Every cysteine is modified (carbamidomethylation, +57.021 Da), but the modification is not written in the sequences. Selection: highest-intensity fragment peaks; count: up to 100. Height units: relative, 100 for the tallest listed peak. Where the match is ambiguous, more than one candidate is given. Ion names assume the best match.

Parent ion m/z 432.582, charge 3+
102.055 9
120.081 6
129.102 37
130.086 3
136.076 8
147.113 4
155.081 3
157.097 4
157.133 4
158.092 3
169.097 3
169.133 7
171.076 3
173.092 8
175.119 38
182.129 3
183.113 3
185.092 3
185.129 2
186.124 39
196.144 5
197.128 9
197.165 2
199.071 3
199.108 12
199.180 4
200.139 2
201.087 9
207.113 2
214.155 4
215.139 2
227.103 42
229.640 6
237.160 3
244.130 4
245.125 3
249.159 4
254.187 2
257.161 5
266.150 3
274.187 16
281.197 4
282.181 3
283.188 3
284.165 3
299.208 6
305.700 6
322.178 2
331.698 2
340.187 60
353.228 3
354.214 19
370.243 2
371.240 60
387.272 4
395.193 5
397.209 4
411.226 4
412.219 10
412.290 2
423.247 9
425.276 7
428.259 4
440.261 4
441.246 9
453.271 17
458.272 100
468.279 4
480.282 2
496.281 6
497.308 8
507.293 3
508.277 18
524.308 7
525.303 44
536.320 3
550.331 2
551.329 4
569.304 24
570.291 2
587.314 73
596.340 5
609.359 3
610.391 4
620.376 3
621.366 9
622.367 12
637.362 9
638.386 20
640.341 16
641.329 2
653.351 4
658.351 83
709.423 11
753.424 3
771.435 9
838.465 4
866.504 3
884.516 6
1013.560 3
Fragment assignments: 175.119 [y1+ +R], 274.187 [y2+ +V], 371.240 [y3+ +P], 458.272 [y4+ +S], 229.640 [y4++], 587.314 [y5+ +E], 658.351 [y6+ +A], 771.435 [y7+ +L], 884.516 [y8+ +L], 1013.560 [y9+ +E], 186.124 [b2+ +GK], 412.219 [b4+ +PE], 525.303 [b5+ +L], 638.386 [b6+ +L], 709.423 [b7+ +A], 838.465 [b8+ +E], 158.092 [y1-NH3+], 257.161 [y2-NH3+], 353.228 [y3-H2O+], 354.214 [y3-NH3+], 440.261 [y4-H2O+], 441.246 [y4-NH3+], 569.304 [y5-H2O+], 570.291 [y5-NH3+], 640.341 [y6-H2O+], 641.329 [y6-NH3+], 753.424 [y7-H2O+], 866.504 [y8-H2O+], 169.097 [b2-NH3+], 266.150 [b3-NH3+], 395.193 [b4-NH3+], 508.277 [b5-NH3+], 620.376 [b6-H2O+], 621.366 [b6-NH3+], 411.226 [b8-NH3++], 497.308 [a5+], 610.391 [a6+], 157.097 [internal-SP-CO], 157.133 [internal-LA-CO], 169.133 [internal-PV-CO], 173.092 [internal-AE-CO], 185.092 [internal-SP], 185.129 [internal-LA], 197.128 [internal-PV], 199.108 [internal-PE-CO], 201.087 [internal-AE], 227.103 [internal-PE], 322.178 [internal-PEL-H2O], 340.187 [internal-PEL], 453.271 [internal-PELL], 468.279 [internal-KPEL], 524.308 [internal-PELLA], 653.351 [internal-PELLAE], 102.055 [immonium E]
Likeliest peptide: GKPELLAESPVR - highly likely, 95%
PTMs: none
Calculated mass: 1294.7245 Da
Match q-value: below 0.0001
Source protein: signal-recognition-particle GTPase (KIW84_031312, A0A9D4XQV9)
Protein positions: 457-468
Observed mass: 1294.724 Da

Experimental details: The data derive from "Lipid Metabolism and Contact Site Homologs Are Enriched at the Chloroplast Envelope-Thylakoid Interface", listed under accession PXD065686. The sample comes from Lathyrus oleraceus. Enzymatic digestion was performed using trypsin. Acquisition instrument: Orbitrap Eclipse.